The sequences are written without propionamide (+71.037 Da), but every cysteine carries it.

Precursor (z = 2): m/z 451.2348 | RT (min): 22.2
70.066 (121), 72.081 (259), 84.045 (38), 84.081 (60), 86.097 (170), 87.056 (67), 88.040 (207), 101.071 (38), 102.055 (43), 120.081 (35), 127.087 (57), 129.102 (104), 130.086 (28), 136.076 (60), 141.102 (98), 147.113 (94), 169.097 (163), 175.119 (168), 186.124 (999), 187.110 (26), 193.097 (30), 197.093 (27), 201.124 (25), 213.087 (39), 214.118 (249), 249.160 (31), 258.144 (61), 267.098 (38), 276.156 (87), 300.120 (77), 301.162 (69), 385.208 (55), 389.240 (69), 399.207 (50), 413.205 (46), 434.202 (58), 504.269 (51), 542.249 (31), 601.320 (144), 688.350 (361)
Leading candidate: NVSPDIEK, confident, 99%
Formula: C38H64N10O15
Theoretical neutral mass: 900.4553 Da
Precursor mass error: -0.2 ppm
Intensity explained: 84%
Bond coverage: 6 of 7
Protein's organism: Bos taurus
Neutral mass: 900.455 Da
Ions assigned: 147.113 [y(1)], 276.156 [y(2)], 389.240 [y(3)], 504.269 [y(4)], 601.320 [y(5)], 301.162 [y(5)^2], 688.350 [y(6)], 214.118 [b(2)], 129.102 [y(1)-18], 130.086 [y(1)-17], 258.144 [y(2)-18], 385.208 [y(7)-18^2], 197.093 [b(2)-17], 87.056 [a(1)], 186.124 [a(2)], 169.097 [int(VS-18)], 187.110 [int(VS)], 213.087 [int(PD)], 300.120 [int(SPD)], 413.205 [int(SPDI)], 70.066 [Imm-P], 72.081 [Imm-V], 84.045 [Imm-E-18], 84.081 [Imm-K-17], 86.097 [Imm-L/I], 88.040 [Imm-D], 102.055 [Imm-E]

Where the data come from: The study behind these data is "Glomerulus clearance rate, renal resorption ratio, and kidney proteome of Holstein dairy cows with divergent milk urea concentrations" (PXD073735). Sample species: Bos taurus. Recorded for this sample: strain: German Holstein; material: kidney cortex and medulla; medium: total mixed ration, 15% crude protein. Digest: trypsin. For these measurements the instrument was Q Exactive HF.